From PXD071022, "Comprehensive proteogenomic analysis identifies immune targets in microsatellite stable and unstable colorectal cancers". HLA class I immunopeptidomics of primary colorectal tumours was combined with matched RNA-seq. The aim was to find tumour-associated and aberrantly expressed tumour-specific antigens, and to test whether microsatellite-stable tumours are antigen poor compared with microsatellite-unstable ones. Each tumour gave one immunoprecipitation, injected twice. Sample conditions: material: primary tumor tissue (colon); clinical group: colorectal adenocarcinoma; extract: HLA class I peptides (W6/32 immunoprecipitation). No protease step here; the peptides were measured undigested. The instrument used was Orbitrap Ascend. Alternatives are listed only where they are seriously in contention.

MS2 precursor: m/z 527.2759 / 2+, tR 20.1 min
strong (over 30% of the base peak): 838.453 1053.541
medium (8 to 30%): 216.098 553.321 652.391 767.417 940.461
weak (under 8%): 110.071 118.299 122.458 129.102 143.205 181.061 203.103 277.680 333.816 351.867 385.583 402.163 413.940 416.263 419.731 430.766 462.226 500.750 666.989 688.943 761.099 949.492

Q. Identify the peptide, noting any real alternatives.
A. SQADVHRQI (99%)

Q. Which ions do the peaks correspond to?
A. 416.263 [y3 +RQI]; 553.321 [y4 +H]; 652.391 [y5 +V]; 767.417 [y6 +D]; 838.453 [y7 +A]; 419.731 [y7 2+]; 216.098 [b2 +SQ]; 402.163 [b4 +AD]; 949.492 [y8-NH3]; 1053.541 [prec]; 110.071 [immonium H]

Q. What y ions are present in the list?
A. y3, y4, y5, y6 and y7.